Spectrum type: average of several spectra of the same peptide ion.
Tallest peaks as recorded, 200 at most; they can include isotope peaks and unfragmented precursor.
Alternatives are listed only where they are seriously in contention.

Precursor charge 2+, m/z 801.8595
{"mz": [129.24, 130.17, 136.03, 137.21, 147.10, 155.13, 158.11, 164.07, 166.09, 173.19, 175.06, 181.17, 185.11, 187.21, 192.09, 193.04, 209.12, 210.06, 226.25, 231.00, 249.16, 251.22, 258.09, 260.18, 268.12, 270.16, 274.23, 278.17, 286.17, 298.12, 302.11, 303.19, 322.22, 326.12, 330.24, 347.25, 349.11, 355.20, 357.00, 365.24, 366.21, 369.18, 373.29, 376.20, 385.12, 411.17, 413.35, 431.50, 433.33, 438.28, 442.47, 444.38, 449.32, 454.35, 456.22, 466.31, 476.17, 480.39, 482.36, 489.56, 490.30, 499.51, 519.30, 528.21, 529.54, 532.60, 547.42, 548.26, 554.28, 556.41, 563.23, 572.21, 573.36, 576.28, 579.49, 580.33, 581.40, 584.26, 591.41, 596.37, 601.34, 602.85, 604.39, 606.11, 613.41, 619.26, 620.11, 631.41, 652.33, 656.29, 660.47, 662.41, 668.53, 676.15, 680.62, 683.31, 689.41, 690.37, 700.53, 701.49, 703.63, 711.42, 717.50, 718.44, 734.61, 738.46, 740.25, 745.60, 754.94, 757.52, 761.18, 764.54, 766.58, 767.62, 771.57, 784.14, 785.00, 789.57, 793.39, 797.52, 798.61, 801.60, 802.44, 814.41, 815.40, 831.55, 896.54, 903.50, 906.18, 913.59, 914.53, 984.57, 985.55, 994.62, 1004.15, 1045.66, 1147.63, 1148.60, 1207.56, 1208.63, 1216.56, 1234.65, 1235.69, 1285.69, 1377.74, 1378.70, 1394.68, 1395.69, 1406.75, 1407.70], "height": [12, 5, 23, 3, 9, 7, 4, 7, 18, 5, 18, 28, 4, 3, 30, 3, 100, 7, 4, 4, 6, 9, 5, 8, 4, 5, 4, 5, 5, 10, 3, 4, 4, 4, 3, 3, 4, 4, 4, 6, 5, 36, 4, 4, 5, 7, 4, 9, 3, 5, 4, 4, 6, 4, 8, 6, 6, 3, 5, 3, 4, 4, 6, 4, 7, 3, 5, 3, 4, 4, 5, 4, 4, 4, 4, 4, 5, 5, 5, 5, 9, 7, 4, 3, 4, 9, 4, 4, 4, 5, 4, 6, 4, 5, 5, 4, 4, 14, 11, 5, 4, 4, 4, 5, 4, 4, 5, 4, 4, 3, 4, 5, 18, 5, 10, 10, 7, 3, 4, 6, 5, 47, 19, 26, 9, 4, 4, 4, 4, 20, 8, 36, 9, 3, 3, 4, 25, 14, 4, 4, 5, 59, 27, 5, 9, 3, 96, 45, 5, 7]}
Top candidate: AHC[Carbamidomethyl]SYAVNSFYQR (confidence 99%)
PTMs: carbamidomethylation on C3; Theoretical neutral mass: 1601.7045 Da; Order taken from the database: none
Explained peaks:
175.06  y1
303.19  y2
466.31  y3
613.41  y4
700.53  y5
814.41  y6
913.59  y7
984.57  y8
1147.63  y9
1234.65  y10
1394.68  y11
766.58  y12^2+
209.12  b2
369.18  b3
456.22  b4
619.26  b5
690.37  b6
903.50  b8
158.11  y1-17
286.17  y2-17
449.32  y3-17
596.37  y4-17
1377.74  y11-17
438.28  b4-18
601.34  b5-18
181.17  a2
136.03  immonium Y
620.11  b5 iso1
701.49  y5 iso1
815.40  y6 iso1
914.53  y7 iso1
985.55  y8 iso1
1148.60  y9 iso1
1235.69  y10 iso1
1378.70  y11-17 iso1
1395.69  y11 iso1

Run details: The sample was sourced from Zea mays. Which fragmentation method? HCD. MS2 resolution: low (0.5 m/z tolerance).